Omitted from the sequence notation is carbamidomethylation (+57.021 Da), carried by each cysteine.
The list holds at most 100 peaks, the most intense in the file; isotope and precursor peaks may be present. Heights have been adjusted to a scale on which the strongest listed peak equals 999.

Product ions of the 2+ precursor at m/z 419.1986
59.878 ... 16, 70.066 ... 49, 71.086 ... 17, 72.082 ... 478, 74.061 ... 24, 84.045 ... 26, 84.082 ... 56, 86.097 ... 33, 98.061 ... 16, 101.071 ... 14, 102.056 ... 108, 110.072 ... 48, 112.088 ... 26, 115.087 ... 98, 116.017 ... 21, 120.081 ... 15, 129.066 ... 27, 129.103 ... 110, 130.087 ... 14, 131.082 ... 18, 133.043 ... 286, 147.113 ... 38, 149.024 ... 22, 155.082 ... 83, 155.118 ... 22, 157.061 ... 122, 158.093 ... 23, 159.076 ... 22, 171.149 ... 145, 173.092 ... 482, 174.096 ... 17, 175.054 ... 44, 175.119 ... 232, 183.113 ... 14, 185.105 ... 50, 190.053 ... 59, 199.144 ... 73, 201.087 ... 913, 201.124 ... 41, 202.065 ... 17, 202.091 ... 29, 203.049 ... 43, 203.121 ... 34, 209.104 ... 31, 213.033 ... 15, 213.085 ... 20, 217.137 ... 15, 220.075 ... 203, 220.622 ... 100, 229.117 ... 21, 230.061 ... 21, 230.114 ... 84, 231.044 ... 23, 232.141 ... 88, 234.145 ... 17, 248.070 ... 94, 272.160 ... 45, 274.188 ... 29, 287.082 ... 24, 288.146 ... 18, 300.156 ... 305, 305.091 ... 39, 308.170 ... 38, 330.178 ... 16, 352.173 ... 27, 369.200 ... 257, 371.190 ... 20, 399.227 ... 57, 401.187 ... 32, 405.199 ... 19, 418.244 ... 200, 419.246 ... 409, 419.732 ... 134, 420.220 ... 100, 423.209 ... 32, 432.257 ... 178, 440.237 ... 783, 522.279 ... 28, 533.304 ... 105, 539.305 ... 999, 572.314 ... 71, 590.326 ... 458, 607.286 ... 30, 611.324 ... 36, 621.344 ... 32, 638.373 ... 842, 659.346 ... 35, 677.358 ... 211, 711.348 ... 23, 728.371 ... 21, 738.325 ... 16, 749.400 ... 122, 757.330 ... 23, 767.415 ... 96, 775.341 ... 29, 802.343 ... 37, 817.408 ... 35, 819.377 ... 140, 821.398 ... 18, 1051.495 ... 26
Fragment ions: y1 = 175.119 | y2 = 274.188 | y4 = 432.257 | y5 = 533.304 | y6 = 590.326 | y7 = 677.358 | b2 = 248.070 | b3 = 305.091 | y1-17 = 158.093 | y6-18 = 572.314 | y7-18 = 659.346 | y7-18^2 = 330.178 | b2-18 = 230.061 | b3-18 = 287.082 | a1 = 133.043 | a2 = 220.075 | immonium V = 72.082 | immonium T = 74.061 | immonium R-17 = 112.088
Likeliest peptide: CSGTGTVR
Match confidence: 0.99
Other possibilities: none found
Mods: only the fixed ones | Precursor mass error: +1.9 ppm | Share of listed intensity explained: 23% | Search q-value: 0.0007 | Measured neutral mass: 836.383 Da | Stretches of unproven order: G5-T6

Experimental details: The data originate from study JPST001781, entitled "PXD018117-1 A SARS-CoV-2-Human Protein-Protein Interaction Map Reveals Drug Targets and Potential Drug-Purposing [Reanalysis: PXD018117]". Proteolysis: trypsin. Measurements were performed with Q Exactive Plus as the instrument.